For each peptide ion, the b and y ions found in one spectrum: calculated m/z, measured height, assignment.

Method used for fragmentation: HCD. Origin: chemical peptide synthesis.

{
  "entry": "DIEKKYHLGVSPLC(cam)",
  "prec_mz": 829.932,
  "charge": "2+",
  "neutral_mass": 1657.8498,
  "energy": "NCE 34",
  "m_z": [179.048,229.118,292.133,358.161,389.185,457.740,476.217,486.256,514.282,542.793,575.286,592.327,614.351,632.307,635.843,651.355,684.370,715.877,740.912,745.391,772.419,777.414,882.450,914.473,1027.557,1045.514,1084.579,1173.609,1183.647,1270.679,1301.703],
  "RelativeIntensity": [0.75,0.20,0.31,0.06,1.00,0.01,0.34,0.02,0.03,0.04,0.01,0.06,0.06,0.02,0.11,0.04,0.07,0.02,0.09,0.04,0.02,0.07,0.07,0.08,0.08,0.05,0.03,0.04,0.08,0.08,0.01],
  "assignment": ["y(1)","b(2)","y(2)","b(3)","y(3)","b(7)^2","y(4)","b(4)","b(8)^2","b(9)^2","y(5)","b(10)^2","b(5)","y(6)","b(11)^2","y(11)^2","b(12)^2","y(12)^2","b(13)^2","y(7)","y(13)^2","b(6)","y(8)","b(7)","b(8)","y(9)","b(9)","y(10)","b(10)","b(11)","y(11)"]
}

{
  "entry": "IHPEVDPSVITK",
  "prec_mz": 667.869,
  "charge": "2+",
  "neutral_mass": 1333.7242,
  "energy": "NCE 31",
  "m_z": [147.113,248.160,251.150,361.245,460.313,477.246,494.271,542.798,576.314,611.327,644.398,691.341,759.425,858.493,875.426,974.494,987.536,1084.589,1087.578],
  "RelativeIntensity": [0.05,0.08,1.00,0.06,0.01,0.01,0.01,0.13,0.01,0.10,1.00,0.07,0.04,0.05,0.01,0.03,0.03,0.86,0.02],
  "assignment": ["y(1)","y(2)","b(2)","y(3)","y(4)","b(4)","y(9)^2","y(10)^2","b(5)","y(11)^2","y(6)","b(6)","y(7)","y(8)","b(8)","b(9)","y(9)","y(10)","b(10)"]
}

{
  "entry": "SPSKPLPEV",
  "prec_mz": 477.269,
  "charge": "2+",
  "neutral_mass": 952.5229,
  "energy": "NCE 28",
  "m_z": [118.086,185.092,247.129,249.140,272.124,305.682,344.182,354.208,400.219,418.729,433.753,457.266,497.272,554.318,610.356,682.413,707.409,769.445,836.451,866.498],
  "RelativeIntensity": [0.48,0.53,0.08,0.01,0.06,0.02,0.98,0.40,0.19,0.48,0.98,0.03,0.07,0.21,1.00,0.12,0.06,0.78,0.75,0.10],
  "assignment": ["y(1)","b(2)","y(2)","b(5)^2","b(3)","b(6)^2","y(3)","b(7)^2","b(4)","b(8)^2","y(8)^2","y(4)","b(5)","y(5)","b(6)","y(6)","b(7)","y(7)","b(8)","y(8)"]
}

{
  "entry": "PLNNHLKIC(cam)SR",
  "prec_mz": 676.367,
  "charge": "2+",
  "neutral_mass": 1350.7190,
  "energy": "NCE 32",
  "m_z": [175.119,211.144,262.151,325.187,422.182,439.230,457.255,514.277,535.266,571.298,576.289,627.840,663.361,689.373,776.445,817.468,913.504,930.552,1027.547,1141.589,1254.674],
  "RelativeIntensity": [0.33,0.31,0.11,0.37,0.46,0.24,0.33,0.15,0.63,0.70,0.42,0.65,1.00,0.29,0.91,0.10,0.55,0.05,0.31,0.35,0.05],
  "assignment": ["y(1)","b(2)","y(2)","b(3)","y(3)","b(4)","y(7)^2","y(8)^2","y(4)","y(9)^2","b(5)","y(10)^2","y(5)","b(6)","y(6)","b(7)","y(7)","b(8)","y(8)","y(9)","y(10)"]
}

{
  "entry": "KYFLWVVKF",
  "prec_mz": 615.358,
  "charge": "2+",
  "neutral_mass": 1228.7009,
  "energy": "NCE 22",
  "m_z": [166.086,294.181,532.818,738.397,837.466,936.534,938.550,1101.613],
  "RelativeIntensity": [0.26,0.28,0.11,0.12,0.32,1.00,0.26,0.60],
  "assignment": ["y(1)","y(2)","b(8)^2","b(5)","b(6)","b(7)","y(7)","y(8)"]
}

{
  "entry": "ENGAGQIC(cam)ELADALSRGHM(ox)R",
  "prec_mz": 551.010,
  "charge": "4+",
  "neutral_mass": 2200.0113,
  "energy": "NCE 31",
  "m_z": [175.119,244.093,372.151,429.173,436.730,459.213,472.248,511.242,529.762,557.231,565.280,621.822,670.315,686.344,766.359,822.901,959.389],
  "RelativeIntensity": [0.10,0.03,0.03,0.05,0.06,0.03,0.40,0.11,0.47,0.23,0.93,0.88,0.05,0.96,1.00,0.24,0.04],
  "assignment": ["y(1)","b(2)","b(4)","b(5)","y(7)^2","y(3)","y(8)^2","y(13)^3","y(9)^2","b(6)","y(10)^2","y(11)^2","b(7)","y(12)^2","y(13)^2","y(14)^2","b(9)"]
}

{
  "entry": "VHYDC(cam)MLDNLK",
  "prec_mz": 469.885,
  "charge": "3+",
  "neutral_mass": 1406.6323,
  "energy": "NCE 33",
  "m_z": [119.071,147.113,237.135,260.197,374.240,400.198,460.194,489.267,515.225,602.351,675.255,733.391,806.296],
  "RelativeIntensity": [0.02,0.57,0.42,0.81,0.24,0.21,0.49,0.92,0.34,1.00,0.66,0.13,0.15],
  "assignment": ["b(2)^2","y(1)","b(2)","y(2)","y(3)","b(3)","b(7)^2","y(4)","b(4)","y(5)","b(5)","y(6)","b(6)"]
}

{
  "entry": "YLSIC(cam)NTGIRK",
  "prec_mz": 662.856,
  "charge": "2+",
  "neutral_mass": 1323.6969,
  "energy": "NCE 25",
  "m_z": [147.113,277.155,303.214,364.187,416.298,424.724,473.319,477.271,481.266,524.782,574.367,581.324,589.803,637.301,688.410,848.441,852.392,909.413,961.525,1022.498,1048.557,1161.641,1178.599],
  "RelativeIntensity": [0.03,0.40,0.08,0.22,0.01,0.07,0.08,0.02,0.11,1.00,0.07,0.28,0.04,0.02,0.18,0.52,0.01,0.01,0.19,0.01,0.86,0.02,0.04],
  "assignment": ["y(1)","b(2)","y(2)","b(3)","y(3)","y(7)^2","y(4)","b(4)","y(8)^2","y(9)^2","y(5)","y(10)^2","b(10)^2","b(5)","y(6)","y(7)","b(7)","b(8)","y(8)","b(9)","y(9)","y(10)","b(10)"]
}

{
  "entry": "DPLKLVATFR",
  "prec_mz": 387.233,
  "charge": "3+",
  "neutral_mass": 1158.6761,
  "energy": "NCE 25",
  "m_z": [175.119,212.121,213.087,247.640,284.179,297.174,322.187,326.171,333.713,353.716,417.763,423.235,454.266,474.305,494.272,522.832,567.350,593.341,666.419,706.425,737.456,834.520],
  "RelativeIntensity": [0.08,0.08,0.09,0.05,0.01,0.01,0.28,0.09,0.03,0.01,0.11,0.75,0.12,0.15,1.00,0.09,0.29,0.18,0.12,0.20,0.04,0.02],
  "assignment": ["y(1)","y(3)^2","b(2)","y(4)^2","b(5)^2","y(5)^2","y(2)","b(3)","b(6)^2","y(6)^2","y(7)^2","y(3)","b(4)","y(8)^2","y(4)","y(9)^2","b(5)","y(5)","b(6)","y(6)","b(7)","y(7)"]
}

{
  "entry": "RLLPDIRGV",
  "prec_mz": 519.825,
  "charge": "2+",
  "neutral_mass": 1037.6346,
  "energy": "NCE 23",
  "m_z": [175.108,270.192,383.277,432.774,444.293,595.356,656.373,708.440,769.457,882.541],
  "RelativeIntensity": [0.01,0.01,0.02,0.06,0.99,1.00,0.01,0.01,0.01,0.02],
  "assignment": ["y(2)","b(2)","b(3)","b(7)^2","y(4)","b(5)","y(6)","b(6)","y(7)","y(8)"]
}

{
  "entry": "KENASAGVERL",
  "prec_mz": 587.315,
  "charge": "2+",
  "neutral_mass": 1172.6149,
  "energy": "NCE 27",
  "m_z": [258.145,288.203,372.188,417.246,443.225,516.314,521.767,523.267,530.257,573.336,601.294,644.373,658.315,731.405,757.384,802.442,886.427,916.485,1045.527],
  "RelativeIntensity": [0.13,0.09,0.09,0.07,0.14,0.04,0.21,0.03,0.09,0.37,0.11,0.34,0.02,0.69,0.05,0.31,0.07,1.00,0.98],
  "assignment": ["b(2)","y(2)","b(3)","y(3)","b(4)","y(4)","b(10)^2","y(10)^2","b(5)","y(5)","b(6)","y(6)","b(7)","y(7)","b(8)","y(8)","b(9)","y(9)","y(10)"]
}

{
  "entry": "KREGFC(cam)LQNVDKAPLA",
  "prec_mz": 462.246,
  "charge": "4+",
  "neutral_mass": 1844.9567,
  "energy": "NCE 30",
  "m_z": [203.139,285.203,300.192,309.672,340.508,357.213,371.229,378.522,389.687,411.545,414.235,446.229,471.267,492.586,499.324,510.258,516.265,548.616,567.280,586.310,614.351,616.814,618.336,674.327,688.356,713.419,738.375,773.893,778.366,822.420,827.462,891.451,1019.509],
  "RelativeIntensity": [0.06,0.02,0.29,0.02,0.02,0.01,0.08,0.01,0.20,0.02,0.04,0.33,0.01,0.01,0.06,1.00,0.58,0.30,0.65,0.07,0.41,0.17,0.04,0.23,0.02,0.03,0.09,0.10,0.03,0.01,0.01,0.05,0.02],
  "assignment": ["y(2)","b(2)","y(3)","b(5)^2","b(8)^3","y(7)^2","y(4)","b(9)^3","b(6)^2","b(10)^3","y(8)^2","b(7)^2","b(4)","b(12)^3","y(5)","b(8)^2","b(13)^3","b(14)^3","b(9)^2","b(15)^3","y(6)","b(10)^2","b(5)","b(11)^2","y(12)^2","y(7)","b(12)^2","b(13)^2","b(6)","b(14)^2","y(8)","b(7)","b(8)"]
}

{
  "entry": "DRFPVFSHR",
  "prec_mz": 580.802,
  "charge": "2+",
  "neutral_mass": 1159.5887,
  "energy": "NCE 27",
  "m_z": [175.119,272.135,312.178,419.204,445.238,523.288,546.278,742.399,889.468,986.484],
  "RelativeIntensity": [0.21,0.08,0.02,0.02,0.02,1.00,0.02,0.14,0.13,0.18],
  "assignment": ["y(1)","b(2)","y(2)","b(3)","y(7)^2","y(8)^2","y(4)","y(6)","y(7)","b(8)"]
}

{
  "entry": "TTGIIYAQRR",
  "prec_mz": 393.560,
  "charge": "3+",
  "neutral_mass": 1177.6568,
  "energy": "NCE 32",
  "m_z": [175.119,203.103,265.662,347.193,373.208,403.735,460.277,488.788,530.316,539.312,693.379],
  "RelativeIntensity": [0.14,0.08,0.02,0.10,0.08,0.25,0.13,1.00,0.05,0.34,0.05],
  "assignment": ["y(1)","b(2)","y(4)^2","y(5)^2","b(4)","y(6)^2","y(7)^2","y(8)^2","y(4)","y(9)^2","y(5)"]
}